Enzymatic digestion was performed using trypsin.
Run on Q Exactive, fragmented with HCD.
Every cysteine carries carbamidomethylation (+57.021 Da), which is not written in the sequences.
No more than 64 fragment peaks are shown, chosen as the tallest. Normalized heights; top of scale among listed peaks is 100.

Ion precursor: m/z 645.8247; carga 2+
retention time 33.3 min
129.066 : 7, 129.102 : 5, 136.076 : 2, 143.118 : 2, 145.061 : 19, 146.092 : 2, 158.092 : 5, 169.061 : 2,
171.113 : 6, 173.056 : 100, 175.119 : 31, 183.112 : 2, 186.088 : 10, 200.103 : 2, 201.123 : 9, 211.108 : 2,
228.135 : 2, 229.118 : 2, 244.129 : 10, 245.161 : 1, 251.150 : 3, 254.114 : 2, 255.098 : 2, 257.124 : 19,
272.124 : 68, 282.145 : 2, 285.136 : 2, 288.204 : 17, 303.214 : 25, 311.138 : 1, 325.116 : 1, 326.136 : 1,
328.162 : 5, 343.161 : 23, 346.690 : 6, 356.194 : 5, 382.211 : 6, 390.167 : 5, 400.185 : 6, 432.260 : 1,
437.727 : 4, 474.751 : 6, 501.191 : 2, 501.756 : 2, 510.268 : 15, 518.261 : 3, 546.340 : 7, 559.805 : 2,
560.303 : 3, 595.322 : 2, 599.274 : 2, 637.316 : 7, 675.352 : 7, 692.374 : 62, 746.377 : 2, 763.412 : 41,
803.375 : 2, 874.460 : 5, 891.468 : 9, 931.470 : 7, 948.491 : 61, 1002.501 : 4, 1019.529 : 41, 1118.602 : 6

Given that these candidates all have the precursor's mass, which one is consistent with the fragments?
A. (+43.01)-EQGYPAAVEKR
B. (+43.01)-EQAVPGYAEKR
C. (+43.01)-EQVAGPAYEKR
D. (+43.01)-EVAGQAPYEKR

Chosen: D ((+43.01)-EVAGQAPYEKR). The number of matched b and y ions is 6 for A, 6 for B, 11 for C and 20 for D.

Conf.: fairly high, 90%
Fragment assignments: internal AG = 129.066, imm(Y) = 136.076, internal VA-CO = 143.118, a1 = 145.061, y1-NH3 = 158.092, internal VA = 171.113, b1 = 173.056, y1 = 175.119, internal GQ = 186.088, internal QA = 200.103, internal VAG = 228.135, a2 = 244.129, b2-H2O = 254.114, internal AGQ = 257.124, b2 = 272.124, y2 = 303.214, internal AGQA = 328.162, b3 = 343.161, y5^2+ = 346.690, internal VAGQ = 356.194, y6^2+ = 382.211, internal PYE = 390.167, b4 = 400.185, y3 = 432.260, y7-NH3^2+ = 437.727, y8^2+ = 474.751, y9-NH3^2+ = 501.756, y9^2+ = 510.268, internal PYEK = 518.261, y10^2+ = 559.805, y10^2+ M+1 = 560.303, y4 = 595.322, b6 = 599.274, precursor-NH3^2+ = 637.316, y5-NH3 = 675.352, y5 = 692.374, y6-NH3 = 746.377, y6 = 763.412, y7 = 891.468, y8-NH3 = 931.470, y8 = 948.491, y9-NH3 = 1002.501, y9 = 1019.529, y10 = 1118.602